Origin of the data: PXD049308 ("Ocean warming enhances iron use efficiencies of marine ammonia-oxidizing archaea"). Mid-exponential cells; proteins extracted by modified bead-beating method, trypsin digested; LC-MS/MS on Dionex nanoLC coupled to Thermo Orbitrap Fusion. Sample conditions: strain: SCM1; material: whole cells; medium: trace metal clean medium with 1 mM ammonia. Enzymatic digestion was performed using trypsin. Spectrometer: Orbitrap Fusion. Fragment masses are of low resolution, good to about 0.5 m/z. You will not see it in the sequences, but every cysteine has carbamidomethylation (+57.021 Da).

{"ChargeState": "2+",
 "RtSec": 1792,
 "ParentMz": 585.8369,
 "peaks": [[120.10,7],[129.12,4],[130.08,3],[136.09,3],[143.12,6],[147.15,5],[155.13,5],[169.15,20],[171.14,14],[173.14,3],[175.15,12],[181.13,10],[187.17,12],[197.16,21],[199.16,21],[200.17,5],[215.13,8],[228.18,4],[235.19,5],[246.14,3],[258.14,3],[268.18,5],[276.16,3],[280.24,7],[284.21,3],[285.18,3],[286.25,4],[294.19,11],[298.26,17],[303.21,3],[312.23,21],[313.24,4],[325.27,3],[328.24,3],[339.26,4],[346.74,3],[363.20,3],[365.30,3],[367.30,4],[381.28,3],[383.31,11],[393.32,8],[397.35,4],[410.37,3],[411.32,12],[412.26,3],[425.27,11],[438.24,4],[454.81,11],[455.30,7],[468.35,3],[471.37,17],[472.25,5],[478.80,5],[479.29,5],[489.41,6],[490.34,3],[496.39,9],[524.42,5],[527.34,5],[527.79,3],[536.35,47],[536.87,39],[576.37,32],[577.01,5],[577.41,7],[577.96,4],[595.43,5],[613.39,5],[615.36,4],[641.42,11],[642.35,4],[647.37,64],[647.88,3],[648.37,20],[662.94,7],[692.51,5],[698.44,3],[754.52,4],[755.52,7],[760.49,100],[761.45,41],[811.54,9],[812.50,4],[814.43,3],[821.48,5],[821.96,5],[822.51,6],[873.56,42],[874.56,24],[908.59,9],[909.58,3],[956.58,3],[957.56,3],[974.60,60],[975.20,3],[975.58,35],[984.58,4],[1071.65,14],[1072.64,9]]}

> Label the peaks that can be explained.
m/z 175.15: y1 +R
m/z 303.21: y2 +Q
m/z 489.41: y3 +W
m/z 576.37: y4 +S
m/z 647.37: y5 +A
m/z 760.49: y6 +I
m/z 873.56: y7 +I
m/z 974.60: y8 +T
m/z 1071.65: y9 +P
m/z 536.35: y9²⁺
m/z 197.16: b2 +VP
m/z 298.26: b3 +T
m/z 411.32: b4 +I
m/z 524.42: b5 +I
m/z 595.43: b6 +A
m/z 286.25: y2-NH3
m/z 471.37: y3-H2O
m/z 956.58: y8-H2O
m/z 957.56: y8-NH3
m/z 280.24: b3-H2O
m/z 393.32: b4-H2O
m/z 169.15: a2
m/z 383.31: a4
m/z 496.39: a5
m/z 412.26: b4+i
m/z 761.45: y6+i
m/z 874.56: y7+i
m/z 1072.64: y9+i

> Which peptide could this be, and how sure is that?
VPTIIASWQR [high, 99%]

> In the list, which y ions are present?
y1, y2, y3, y4, y5, y6, y7, y8 and y9.